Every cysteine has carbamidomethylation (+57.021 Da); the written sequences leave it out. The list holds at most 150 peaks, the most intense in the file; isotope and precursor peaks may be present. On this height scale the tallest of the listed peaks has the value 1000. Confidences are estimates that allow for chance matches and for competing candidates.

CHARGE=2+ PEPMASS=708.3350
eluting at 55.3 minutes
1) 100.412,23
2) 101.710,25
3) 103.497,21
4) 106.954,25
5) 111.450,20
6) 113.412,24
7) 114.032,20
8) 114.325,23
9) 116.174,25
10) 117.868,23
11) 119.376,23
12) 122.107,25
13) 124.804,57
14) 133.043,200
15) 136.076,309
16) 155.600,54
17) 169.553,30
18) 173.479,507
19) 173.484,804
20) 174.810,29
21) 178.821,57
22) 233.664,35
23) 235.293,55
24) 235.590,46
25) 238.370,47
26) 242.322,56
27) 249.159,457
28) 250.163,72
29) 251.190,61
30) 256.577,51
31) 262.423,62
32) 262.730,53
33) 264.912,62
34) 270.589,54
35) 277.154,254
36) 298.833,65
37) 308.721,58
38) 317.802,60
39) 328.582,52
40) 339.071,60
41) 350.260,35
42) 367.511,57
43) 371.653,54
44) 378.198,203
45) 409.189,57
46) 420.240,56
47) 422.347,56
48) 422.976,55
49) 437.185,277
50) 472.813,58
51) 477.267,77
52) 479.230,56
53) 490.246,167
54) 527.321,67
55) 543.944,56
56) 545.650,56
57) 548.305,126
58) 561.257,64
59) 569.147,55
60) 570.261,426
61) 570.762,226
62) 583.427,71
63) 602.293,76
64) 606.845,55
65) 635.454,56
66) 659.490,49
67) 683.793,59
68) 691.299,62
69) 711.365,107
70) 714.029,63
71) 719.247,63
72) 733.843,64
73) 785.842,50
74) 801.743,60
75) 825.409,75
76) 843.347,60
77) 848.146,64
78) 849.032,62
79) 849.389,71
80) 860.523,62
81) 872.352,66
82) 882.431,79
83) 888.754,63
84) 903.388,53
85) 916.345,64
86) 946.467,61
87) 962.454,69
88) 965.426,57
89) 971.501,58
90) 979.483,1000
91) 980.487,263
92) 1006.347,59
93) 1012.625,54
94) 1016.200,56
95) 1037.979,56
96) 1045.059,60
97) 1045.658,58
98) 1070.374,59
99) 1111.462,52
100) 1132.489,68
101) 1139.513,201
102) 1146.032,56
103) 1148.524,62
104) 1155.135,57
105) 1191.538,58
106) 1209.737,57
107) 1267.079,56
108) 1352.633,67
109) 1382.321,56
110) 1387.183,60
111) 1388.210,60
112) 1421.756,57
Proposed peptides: {"YICISYEAPSGR": "60%"}
Observed mass: 1414.655 Da
Peak labels: y9 979.48 | a2 249.16 | y10^2 570.26 | Imm-Y 136.08 | b3 437.19 | y9 isotope 980.49 | b2 277.15 | y10^2 isotope 570.76 | y10 1139.51 | Imm-C(cam) 133.04 | y9^2 490.25 | a2 isotope 250.16 | y9-NH3 962.45 | y10-H2O^2 561.26 | a3 409.19

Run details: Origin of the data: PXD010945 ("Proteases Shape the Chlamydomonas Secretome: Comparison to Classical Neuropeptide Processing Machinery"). Source species: Chlamydomonas reinhardtii. Soluble mating secretome separated by SDS-PAGE, gel slices in-gel digested with trypsin; nanoUPLC C18 reversed-phase, 3-35% acetonitrile gradient, Orbitrap Fusion DDA; Mascot search. Recorded for this sample: material: soluble secretome of mating gametes; extract: SDS-PAGE gel slice, tryptic digest. Cleaved with trypsin. Note that the data were acquired on Orbitrap Fusion with HCD fragmentation.